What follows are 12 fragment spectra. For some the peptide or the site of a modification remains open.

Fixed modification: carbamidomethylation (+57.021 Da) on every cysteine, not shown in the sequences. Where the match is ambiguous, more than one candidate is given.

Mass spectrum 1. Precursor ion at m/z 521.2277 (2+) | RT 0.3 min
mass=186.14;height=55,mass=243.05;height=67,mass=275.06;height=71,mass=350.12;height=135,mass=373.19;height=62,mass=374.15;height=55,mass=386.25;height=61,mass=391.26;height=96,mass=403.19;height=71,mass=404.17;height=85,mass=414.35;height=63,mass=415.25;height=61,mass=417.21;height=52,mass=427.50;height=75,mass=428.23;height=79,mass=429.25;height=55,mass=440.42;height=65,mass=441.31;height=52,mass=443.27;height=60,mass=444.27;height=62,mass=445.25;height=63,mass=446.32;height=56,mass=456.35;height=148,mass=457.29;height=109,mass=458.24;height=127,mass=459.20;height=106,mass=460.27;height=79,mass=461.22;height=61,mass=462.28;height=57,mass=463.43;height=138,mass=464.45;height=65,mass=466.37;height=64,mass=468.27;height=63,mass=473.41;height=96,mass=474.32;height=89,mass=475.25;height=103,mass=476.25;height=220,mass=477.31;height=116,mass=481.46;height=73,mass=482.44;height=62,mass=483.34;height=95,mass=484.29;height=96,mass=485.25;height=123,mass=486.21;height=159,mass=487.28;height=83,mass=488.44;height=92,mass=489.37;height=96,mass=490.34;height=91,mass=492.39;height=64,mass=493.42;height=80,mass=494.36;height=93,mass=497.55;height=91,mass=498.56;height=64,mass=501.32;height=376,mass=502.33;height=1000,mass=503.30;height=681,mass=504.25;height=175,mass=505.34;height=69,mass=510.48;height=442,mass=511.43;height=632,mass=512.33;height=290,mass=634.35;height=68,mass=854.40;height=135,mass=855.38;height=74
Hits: no peptide assigned

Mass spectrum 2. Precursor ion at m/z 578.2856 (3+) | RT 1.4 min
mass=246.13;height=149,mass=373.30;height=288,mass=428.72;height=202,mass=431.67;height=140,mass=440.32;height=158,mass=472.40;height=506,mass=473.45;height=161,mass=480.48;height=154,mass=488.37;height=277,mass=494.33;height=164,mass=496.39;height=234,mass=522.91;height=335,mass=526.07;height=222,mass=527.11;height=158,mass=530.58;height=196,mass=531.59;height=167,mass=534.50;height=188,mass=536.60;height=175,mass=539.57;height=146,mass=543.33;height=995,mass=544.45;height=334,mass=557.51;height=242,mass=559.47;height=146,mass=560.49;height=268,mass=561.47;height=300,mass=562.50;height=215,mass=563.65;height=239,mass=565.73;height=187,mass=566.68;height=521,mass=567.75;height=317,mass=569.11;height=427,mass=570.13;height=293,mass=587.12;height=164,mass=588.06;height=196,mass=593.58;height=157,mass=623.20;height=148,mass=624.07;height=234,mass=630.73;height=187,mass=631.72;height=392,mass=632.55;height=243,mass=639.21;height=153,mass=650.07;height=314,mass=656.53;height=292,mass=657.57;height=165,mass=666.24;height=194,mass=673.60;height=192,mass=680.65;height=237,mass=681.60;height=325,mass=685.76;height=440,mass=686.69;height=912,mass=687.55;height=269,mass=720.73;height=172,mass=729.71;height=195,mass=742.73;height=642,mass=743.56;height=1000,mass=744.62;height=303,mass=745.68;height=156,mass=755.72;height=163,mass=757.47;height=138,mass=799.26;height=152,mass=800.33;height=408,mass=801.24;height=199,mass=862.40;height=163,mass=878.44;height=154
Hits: unassigned

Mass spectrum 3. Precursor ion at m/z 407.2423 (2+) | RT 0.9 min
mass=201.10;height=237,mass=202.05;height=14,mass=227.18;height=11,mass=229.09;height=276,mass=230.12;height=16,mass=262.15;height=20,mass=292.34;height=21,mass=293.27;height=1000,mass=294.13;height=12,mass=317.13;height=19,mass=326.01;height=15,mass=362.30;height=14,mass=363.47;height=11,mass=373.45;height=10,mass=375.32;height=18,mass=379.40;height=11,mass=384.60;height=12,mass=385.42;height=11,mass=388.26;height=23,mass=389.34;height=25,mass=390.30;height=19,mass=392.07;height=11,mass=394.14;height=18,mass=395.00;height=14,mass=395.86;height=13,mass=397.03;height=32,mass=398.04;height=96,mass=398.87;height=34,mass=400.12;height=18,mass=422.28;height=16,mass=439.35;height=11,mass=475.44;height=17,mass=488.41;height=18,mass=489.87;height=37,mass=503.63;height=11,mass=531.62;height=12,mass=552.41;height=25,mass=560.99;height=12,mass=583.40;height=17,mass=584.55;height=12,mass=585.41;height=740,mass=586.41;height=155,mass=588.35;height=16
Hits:
  DIPLLSR, 60%
Annotated peaks: y5^2 (293.27), y5 (585.41), b2 (229.09), a2 (201.10), y5+i (586.41), precursor-18^2 (398.04), b5 (552.41)

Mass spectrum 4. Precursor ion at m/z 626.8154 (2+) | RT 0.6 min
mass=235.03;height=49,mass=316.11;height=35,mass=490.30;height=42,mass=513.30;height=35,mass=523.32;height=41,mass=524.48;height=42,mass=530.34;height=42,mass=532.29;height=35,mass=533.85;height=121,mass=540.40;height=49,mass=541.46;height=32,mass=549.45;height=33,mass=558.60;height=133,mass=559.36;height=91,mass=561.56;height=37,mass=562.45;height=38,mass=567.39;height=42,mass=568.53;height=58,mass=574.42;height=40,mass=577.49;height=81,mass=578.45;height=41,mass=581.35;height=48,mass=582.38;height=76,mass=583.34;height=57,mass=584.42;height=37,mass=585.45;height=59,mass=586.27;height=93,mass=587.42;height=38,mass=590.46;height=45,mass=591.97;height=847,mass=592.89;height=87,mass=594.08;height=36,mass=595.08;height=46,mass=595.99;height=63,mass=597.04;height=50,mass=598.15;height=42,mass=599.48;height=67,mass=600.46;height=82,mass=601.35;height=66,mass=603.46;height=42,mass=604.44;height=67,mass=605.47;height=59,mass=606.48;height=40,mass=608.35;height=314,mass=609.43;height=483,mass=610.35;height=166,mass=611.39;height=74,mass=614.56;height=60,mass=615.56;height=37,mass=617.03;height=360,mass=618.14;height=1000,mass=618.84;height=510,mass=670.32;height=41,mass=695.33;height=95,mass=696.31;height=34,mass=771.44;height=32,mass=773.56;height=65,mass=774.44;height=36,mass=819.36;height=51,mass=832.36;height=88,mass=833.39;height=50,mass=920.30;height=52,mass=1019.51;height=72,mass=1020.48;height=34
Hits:
  VSSFHATFTQK, 75%
Annotated peaks: precursor-18^2 (618.14), y9^2 (533.85), y6 (695.33), y7 (832.36), y10^2 (577.49), y7+i (833.39), y4 (523.32), y6+i (696.31)

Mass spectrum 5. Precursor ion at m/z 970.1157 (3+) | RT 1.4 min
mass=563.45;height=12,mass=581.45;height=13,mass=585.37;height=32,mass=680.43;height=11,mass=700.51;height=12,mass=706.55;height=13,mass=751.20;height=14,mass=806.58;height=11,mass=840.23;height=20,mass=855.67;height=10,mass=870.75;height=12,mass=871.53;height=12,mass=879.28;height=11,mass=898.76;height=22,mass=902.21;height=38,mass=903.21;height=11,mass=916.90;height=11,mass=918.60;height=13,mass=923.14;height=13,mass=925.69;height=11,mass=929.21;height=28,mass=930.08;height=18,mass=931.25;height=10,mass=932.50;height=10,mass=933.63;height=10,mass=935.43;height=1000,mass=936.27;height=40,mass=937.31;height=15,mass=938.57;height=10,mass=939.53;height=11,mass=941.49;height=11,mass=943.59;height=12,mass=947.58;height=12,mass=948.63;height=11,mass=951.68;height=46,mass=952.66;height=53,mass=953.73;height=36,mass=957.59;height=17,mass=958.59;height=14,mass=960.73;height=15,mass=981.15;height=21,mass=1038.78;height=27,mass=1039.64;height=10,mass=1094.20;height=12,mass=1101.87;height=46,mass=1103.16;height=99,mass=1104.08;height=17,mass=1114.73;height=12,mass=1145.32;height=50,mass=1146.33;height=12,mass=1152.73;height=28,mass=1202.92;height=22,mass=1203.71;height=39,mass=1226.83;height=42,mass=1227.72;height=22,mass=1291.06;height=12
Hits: no confident match

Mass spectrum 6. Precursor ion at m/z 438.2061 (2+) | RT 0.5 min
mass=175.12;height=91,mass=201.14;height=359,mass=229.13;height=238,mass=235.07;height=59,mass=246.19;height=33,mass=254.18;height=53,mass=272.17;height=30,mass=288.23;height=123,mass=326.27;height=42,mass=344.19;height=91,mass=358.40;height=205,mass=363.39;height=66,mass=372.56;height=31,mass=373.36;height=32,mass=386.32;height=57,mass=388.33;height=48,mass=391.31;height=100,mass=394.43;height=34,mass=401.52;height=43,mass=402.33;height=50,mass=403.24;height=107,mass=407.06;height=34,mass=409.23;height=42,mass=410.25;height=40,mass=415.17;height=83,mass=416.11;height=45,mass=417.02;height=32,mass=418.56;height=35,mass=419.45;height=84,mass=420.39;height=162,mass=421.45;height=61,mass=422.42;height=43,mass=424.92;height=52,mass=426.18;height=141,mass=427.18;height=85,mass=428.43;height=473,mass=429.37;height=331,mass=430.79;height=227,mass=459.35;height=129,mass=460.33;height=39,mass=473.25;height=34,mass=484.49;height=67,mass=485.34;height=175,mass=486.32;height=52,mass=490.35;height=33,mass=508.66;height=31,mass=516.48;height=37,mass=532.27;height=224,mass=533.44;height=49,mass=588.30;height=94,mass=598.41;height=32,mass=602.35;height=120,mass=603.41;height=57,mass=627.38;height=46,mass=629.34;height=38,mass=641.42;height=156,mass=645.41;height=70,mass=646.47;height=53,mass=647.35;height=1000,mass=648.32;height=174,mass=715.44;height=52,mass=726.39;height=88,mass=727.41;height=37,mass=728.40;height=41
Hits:
  DLDEDIR, 70%
Annotated peaks: y5 (647.35), a2 (201.14), b2 (229.13), y4 (532.27), y5+i (648.32), y2 (288.23), y3 (403.24), b5 (588.30), b3 (344.19), y1 (175.12), y3-17 (386.32), y4+i (533.44), y5-18 (629.34), b4 (473.25)

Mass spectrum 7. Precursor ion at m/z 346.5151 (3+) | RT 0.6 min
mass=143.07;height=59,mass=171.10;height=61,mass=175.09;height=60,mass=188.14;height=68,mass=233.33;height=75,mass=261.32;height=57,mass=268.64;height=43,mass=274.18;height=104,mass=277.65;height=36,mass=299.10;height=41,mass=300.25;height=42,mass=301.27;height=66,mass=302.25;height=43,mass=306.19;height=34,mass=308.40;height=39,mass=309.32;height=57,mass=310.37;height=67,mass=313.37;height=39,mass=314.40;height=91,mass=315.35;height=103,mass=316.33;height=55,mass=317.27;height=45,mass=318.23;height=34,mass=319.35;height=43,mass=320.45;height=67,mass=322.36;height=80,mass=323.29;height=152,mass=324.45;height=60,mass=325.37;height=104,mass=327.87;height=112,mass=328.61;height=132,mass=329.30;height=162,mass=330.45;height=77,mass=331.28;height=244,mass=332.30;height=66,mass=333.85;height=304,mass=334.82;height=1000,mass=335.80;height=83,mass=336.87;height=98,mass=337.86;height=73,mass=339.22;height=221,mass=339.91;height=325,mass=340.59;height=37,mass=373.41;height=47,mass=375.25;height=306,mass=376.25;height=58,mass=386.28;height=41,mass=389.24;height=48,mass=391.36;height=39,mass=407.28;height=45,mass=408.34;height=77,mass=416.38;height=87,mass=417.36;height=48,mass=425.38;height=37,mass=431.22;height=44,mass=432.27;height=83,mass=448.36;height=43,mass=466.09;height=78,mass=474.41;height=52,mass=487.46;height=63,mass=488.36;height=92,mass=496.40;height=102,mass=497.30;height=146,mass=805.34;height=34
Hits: unknown

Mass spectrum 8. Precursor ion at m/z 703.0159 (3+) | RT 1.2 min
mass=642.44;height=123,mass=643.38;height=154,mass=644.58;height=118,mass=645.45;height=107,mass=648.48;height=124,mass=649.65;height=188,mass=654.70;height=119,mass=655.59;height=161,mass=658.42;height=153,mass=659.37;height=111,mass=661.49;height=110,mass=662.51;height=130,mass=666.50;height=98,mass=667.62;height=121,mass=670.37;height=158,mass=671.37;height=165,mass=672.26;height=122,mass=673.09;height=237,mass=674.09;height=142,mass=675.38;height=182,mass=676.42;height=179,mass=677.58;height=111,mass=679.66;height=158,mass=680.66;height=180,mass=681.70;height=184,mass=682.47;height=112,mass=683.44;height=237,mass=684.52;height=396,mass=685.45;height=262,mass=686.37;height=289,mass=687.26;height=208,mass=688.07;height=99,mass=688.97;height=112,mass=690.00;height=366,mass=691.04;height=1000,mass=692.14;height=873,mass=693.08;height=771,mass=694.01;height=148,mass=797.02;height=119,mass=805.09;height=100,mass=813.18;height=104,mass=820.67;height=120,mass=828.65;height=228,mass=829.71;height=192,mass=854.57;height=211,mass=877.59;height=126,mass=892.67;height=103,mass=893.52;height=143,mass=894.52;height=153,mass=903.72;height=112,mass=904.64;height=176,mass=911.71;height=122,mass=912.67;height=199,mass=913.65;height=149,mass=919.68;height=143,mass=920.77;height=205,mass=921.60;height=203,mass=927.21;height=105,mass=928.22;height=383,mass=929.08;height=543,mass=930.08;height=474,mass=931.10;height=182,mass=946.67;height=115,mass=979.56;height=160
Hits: no reliable match

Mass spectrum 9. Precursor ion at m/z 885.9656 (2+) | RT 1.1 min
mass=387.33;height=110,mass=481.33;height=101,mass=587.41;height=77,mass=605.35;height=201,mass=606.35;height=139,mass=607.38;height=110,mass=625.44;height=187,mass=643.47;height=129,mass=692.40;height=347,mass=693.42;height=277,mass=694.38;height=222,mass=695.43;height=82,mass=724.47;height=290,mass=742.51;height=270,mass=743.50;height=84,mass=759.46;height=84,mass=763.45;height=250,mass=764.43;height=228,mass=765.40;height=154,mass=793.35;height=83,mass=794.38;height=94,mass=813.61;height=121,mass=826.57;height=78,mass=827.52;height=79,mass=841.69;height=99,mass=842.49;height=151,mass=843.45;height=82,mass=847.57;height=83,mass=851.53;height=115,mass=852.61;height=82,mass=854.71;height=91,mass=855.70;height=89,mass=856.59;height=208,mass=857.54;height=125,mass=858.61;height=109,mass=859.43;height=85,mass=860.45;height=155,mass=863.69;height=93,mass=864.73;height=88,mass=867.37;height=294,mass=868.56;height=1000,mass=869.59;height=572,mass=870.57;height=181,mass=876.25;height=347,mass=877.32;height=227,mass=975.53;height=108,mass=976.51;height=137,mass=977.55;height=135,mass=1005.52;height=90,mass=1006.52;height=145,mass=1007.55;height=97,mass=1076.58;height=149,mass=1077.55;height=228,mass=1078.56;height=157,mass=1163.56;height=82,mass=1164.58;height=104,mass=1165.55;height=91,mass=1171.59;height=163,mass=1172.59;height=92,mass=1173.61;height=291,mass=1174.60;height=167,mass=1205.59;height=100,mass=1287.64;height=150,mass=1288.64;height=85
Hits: unassigned

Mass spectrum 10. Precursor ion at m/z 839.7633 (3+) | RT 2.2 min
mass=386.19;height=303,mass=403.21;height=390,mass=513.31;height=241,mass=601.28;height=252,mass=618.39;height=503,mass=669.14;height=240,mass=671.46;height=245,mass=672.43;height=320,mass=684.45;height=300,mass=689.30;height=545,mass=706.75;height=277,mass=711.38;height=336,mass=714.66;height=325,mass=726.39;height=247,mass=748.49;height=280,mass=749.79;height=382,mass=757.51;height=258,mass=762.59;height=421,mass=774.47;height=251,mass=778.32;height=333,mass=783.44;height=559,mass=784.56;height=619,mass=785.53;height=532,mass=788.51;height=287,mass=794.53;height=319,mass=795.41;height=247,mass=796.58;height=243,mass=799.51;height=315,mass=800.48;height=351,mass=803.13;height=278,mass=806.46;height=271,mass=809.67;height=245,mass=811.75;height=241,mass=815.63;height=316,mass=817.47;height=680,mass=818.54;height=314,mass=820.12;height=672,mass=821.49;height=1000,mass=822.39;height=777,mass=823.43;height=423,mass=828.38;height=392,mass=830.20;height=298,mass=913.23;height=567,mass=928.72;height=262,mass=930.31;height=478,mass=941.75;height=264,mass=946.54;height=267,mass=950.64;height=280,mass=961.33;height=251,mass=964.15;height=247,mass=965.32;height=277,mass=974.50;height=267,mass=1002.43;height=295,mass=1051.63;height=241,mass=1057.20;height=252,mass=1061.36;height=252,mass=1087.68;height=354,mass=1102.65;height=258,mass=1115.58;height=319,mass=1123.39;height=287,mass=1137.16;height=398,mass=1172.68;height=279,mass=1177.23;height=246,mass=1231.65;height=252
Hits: no confident match

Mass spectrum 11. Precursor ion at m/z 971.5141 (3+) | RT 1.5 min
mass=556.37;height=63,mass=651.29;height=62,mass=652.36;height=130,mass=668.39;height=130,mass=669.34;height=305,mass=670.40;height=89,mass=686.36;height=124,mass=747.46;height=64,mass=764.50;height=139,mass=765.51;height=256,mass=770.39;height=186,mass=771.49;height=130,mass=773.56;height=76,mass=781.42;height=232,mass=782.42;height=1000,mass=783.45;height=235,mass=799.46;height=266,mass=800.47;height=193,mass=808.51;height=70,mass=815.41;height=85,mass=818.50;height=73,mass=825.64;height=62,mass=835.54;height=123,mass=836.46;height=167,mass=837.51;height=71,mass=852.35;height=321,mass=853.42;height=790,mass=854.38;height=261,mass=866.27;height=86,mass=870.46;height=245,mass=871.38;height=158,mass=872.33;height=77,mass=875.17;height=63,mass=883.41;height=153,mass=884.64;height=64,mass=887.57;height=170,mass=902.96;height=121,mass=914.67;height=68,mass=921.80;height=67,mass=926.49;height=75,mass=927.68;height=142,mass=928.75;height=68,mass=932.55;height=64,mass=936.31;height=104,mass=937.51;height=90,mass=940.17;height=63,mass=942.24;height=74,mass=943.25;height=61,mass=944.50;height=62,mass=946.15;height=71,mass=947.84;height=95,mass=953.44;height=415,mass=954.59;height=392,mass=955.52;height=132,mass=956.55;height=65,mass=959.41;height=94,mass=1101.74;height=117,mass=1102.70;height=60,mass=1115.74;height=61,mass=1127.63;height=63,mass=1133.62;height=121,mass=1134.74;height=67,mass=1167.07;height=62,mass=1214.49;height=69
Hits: no reliable match

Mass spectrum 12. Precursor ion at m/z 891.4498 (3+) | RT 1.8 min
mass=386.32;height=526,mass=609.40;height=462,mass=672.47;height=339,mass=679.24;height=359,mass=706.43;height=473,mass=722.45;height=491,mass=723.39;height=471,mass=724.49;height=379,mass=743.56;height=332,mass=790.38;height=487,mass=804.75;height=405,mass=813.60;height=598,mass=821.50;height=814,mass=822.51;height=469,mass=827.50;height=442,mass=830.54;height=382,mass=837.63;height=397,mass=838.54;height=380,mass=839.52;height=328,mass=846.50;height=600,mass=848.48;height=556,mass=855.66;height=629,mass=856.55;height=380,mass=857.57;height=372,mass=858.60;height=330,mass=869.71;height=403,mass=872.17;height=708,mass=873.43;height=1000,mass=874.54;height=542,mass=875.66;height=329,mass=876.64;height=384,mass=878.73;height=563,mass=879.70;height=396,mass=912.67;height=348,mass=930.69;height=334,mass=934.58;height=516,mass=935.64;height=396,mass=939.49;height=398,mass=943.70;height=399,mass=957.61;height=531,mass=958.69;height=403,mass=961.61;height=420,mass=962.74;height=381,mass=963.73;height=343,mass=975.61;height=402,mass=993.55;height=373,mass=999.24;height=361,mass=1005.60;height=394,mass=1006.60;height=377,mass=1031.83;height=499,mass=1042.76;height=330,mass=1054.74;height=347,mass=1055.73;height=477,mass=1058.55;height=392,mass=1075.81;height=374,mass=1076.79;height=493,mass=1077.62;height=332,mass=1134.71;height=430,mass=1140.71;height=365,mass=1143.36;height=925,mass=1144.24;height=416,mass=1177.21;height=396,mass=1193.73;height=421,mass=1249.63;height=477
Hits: no confident match

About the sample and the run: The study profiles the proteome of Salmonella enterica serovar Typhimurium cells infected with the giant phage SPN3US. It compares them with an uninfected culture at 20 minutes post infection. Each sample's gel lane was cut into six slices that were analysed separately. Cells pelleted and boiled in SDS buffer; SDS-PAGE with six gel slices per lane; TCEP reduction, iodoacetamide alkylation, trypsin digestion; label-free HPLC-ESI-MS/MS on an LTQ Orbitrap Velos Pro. Digestion was done with trypsin. Measured on LTQ Orbitrap Velos. The fragment scans are low resolution (about ±0.5 m/z).